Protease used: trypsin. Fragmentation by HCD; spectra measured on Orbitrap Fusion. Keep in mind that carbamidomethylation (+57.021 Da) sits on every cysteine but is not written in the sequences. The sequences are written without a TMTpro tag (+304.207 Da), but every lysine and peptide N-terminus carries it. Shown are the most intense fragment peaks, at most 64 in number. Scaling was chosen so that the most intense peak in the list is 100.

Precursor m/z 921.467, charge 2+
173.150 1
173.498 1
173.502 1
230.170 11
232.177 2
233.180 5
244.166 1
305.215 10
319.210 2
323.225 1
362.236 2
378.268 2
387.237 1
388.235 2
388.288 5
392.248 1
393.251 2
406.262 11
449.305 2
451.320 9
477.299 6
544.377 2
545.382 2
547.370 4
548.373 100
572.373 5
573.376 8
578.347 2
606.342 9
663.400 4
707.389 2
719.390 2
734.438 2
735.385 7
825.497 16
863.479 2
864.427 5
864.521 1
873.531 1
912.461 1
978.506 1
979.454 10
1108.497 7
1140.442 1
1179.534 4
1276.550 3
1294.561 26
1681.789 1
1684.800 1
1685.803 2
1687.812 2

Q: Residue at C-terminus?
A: It is lysine (K).

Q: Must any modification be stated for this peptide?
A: No modification to report.

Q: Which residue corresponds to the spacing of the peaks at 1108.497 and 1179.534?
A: The peaks are 71.037 apart, matching alanine (A) with residue mass 71.037.

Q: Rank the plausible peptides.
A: TAEEEDEADPK
Probability: 99%
Other possibilities: none close

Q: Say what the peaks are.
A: 305.215 = cleaved tag | 378.268 = a1+ | 406.262 = b1+ | 449.305 = a2+ | 451.320 = y1+ | 477.299 = b2+ | 548.373 = y2+ | 578.347 = a3+ | 606.342 = b3+ | 663.400 = y3+ | 707.389 = a4+ | 734.438 = y4+ | 735.385 = b4+ | 863.479 = y5+ | 864.427 = b5+ | 912.461 = p-H2O++ | 978.506 = y6+ | 979.454 = b6+ | 1108.497 = b7+ | 1179.534 = b8+ | 1276.550 = b9-H2O+ | 1294.561 = b9+